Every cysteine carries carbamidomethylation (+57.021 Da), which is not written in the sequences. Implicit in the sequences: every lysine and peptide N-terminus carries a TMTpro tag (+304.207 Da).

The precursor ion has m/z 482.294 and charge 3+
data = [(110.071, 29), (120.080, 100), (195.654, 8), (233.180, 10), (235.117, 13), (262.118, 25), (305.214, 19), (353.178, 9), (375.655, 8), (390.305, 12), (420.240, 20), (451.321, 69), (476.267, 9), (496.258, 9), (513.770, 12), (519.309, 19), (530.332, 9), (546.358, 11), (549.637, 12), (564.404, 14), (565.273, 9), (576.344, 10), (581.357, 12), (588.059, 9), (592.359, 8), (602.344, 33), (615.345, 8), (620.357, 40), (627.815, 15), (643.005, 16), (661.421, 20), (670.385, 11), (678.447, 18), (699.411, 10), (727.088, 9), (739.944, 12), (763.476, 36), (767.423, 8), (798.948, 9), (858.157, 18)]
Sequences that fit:
* DVTFNLK (almost certain)
Modifications: only the fixed ones | Intensity explained: 54% | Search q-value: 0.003 | Measured neutral mass: 1443.860 Da | Residues the ladder does not order: none
Assigned peaks: 120.080 Imm-F | 262.118 internal FN | 305.214 tag ion | 420.240 b(1) | 451.321 y(1) | 519.309 b(2) | 564.404 y(2) | 592.359 a(3) | 602.344 b(3)-H2O | 620.357 b(3) | 661.421 y(3)-NH3 | 678.447 y(3) | 767.423 b(4)

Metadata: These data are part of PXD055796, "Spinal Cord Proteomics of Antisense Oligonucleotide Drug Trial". The sample was obtained from Homo sapiens. Conditions of this sample: run type: fraction series; material: spinal cord tissue; extract: high-pH reversed-phase peptide fraction; fraction: 06. Protease for the digest: trypsin. Fragment spectra were generated by HCD and measured on Orbitrap Astral.